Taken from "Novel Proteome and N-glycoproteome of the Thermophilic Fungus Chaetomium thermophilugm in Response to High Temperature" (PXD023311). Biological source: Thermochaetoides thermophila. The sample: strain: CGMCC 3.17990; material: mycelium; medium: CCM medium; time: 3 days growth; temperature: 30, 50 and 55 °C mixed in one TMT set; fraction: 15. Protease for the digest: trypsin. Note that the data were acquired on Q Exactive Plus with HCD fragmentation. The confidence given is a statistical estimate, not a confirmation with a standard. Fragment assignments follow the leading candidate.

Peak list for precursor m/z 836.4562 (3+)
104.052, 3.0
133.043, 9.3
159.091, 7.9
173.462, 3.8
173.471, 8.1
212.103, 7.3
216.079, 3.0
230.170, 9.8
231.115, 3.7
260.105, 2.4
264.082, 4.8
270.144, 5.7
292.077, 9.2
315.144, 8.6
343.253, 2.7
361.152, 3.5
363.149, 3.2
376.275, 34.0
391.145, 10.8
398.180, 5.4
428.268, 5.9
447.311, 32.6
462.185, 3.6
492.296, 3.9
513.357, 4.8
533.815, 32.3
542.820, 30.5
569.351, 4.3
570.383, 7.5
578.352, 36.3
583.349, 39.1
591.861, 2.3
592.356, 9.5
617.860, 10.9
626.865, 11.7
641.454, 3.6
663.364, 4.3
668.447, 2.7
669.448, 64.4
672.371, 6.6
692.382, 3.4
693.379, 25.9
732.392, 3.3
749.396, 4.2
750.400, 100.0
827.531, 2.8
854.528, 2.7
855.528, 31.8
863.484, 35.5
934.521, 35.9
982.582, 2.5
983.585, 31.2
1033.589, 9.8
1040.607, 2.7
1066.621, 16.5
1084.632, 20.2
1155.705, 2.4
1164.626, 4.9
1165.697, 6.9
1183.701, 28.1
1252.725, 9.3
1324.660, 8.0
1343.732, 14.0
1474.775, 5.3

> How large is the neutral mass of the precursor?
Multiplying (m/z − 1.00728) by 3 gives a neutral mass of 2506.347 Da.

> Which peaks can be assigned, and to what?
104.052	immonium M
133.043	immonium C(cam)
159.091	immonium W
230.170	intact tag
231.115	int MV
260.105	int VC[Carbamidomethyl]
264.082	int C[Carbamidomethyl]M-CO
292.077	int C[Carbamidomethyl]M
315.144	int WQ
343.253	b1
361.152	int TVC[Carbamidomethyl]
376.275	y1
391.145	int VC[Carbamidomethyl]M
447.311	y2
462.185	int C[Carbamidomethyl]MVA
513.357	b3
570.383	b4
578.352	y3
641.454	a5
669.448	b5
693.379	y4
732.392	y5-H2O
750.400	y5
827.531	a6
855.528	b6
863.484	y6
934.521	y7
983.585	b7
1033.589	y8
1066.621	b8-H2O
1084.632	b8
1155.705	a9
1164.626	y9
1165.697	b9-H2O
1183.701	b9
1324.660	y10
1343.732	b10
1474.775	b11

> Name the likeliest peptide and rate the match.
- [TMT6plex]-IGLGVWQTVC[Carbamidomethyl]MVALGDMAK[TMT6plex] 0.99

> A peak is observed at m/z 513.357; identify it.
Assignment for m/z 513.357: b3, i.e. the first 3 residues (IGL), charge 1+.

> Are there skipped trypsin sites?
No, none.

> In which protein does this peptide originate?
Putative mitochondrial carrier protein (CTHT_0008520, G0S028, Chaetomium thermophilum), residues 282 to 300.

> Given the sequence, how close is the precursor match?
Referenced to the computed m/z of 836.4578, the error is -1.9 ppm.